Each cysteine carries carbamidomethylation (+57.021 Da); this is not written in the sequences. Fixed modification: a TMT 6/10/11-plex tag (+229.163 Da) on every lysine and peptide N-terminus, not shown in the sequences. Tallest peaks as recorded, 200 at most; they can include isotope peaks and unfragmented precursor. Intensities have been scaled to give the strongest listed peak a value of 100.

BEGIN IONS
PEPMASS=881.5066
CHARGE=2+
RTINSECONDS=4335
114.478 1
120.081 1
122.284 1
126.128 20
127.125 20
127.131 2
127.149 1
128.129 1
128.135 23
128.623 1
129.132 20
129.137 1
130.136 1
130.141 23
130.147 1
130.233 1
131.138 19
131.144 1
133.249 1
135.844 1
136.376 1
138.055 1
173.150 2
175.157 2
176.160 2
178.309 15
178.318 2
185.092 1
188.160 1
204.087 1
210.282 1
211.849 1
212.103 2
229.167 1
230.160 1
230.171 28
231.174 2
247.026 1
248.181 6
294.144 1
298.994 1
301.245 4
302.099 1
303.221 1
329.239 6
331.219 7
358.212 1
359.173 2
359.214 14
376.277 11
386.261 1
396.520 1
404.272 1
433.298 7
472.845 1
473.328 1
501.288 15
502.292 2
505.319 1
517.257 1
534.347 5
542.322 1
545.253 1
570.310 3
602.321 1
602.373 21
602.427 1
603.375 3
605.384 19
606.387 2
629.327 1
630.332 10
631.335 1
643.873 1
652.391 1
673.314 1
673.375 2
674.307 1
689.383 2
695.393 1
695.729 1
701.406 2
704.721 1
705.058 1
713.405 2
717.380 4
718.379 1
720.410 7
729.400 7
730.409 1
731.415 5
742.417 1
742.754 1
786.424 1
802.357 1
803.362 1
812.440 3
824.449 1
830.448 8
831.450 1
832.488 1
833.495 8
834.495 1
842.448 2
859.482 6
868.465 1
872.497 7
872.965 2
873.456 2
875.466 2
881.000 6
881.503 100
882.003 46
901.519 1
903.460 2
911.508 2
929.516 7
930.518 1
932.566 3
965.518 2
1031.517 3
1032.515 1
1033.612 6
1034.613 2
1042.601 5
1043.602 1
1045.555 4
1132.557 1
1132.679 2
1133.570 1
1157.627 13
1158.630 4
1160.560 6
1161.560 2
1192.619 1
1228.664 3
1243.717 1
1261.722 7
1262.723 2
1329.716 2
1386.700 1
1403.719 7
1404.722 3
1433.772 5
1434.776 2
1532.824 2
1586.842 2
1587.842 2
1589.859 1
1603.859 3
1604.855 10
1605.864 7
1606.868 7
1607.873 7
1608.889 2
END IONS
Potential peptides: {"VGDEVTVLDATGK": "99%"}
PTMs: only the fixed ones
Molecular formula: C71[13C]8H134N16[15N]2O26
Theoretical neutral mass: 1760.9926 Da
Backbone bonds with an ion: 12 of 12
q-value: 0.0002
Observed mass: 1760.999 Da
Order not fixed by the main ion series: none
Assigned peaks: 881.503 -> prec^2, 882.003 -> prec^2 iso1, 230.171 -> cleaved tag, 128.135 -> reporter, 130.141 -> reporter, 126.128 -> reporter, 127.125 -> reporter, 129.132 -> reporter, 131.138 -> reporter, 605.384 -> y4, 501.288 -> b3, 1157.627 -> b9, 376.277 -> y1, 630.332 -> b4, 833.495 -> y6, 830.448 -> b6, 433.298 -> y2, 729.400 -> b5, 720.410 -> y5, 872.497 -> prec-18^2, 1261.722 -> y10, 929.516 -> b7, 1033.612 -> y8, 329.239 -> b1, 534.347 -> y3, 1433.772 -> y12, 1042.601 -> b8, 301.245 -> a1, 1158.630 -> b9 iso1, 1228.664 -> b10, 812.440 -> b6-18, 932.566 -> y7, 1132.679 -> y9, 1262.723 -> y10 iso1, 502.292 -> b3 iso1, 1034.613 -> y8 iso1, 1434.776 -> y12 iso1, 606.387 -> y4 iso1, 1329.716 -> b11, 911.508 -> b7-18, 701.406 -> a5, 127.131 -> reporter, 231.174 -> cleaved tag iso1, 386.261 -> b2, 901.519 -> a7, 831.450 -> b6 iso1, 1043.602 -> b8 iso1, 129.137 -> reporter, 128.129 -> reporter, 930.518 -> b7 iso1, 631.335 -> b4 iso1, 130.136 -> reporter, 131.144 -> reporter, 1243.717 -> y10-18, 730.409 -> b5 iso1, 834.495 -> y6 iso1, 302.099 -> int GDE, 130.147 -> reporter
Looks chimeric with: EPNFWQEPEK, charge 2, m/z 881.47; its peaks: 505.319 -> y2, 570.310 -> b3, 602.373 -> y3, 717.380 -> b4, 731.415 -> y4, 903.460 -> b5, 1031.517 -> b6, 1045.555 -> y6, 1160.560 -> b7, 1192.619 -> y7, 1403.719 -> y9

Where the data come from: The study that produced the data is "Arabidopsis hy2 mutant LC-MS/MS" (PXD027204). Taxonomy: Arabidopsis thaliana. Experimental condition: strain: Col-4; material: seedlings; genotype: wild type; medium: half-strength Murashige and Skoog, 1% sucrose, agar; fraction: 5. The proteins had been digested by trypsin. Peptides were fragmented with HCD and the spectra were recorded on Orbitrap Fusion Lumos.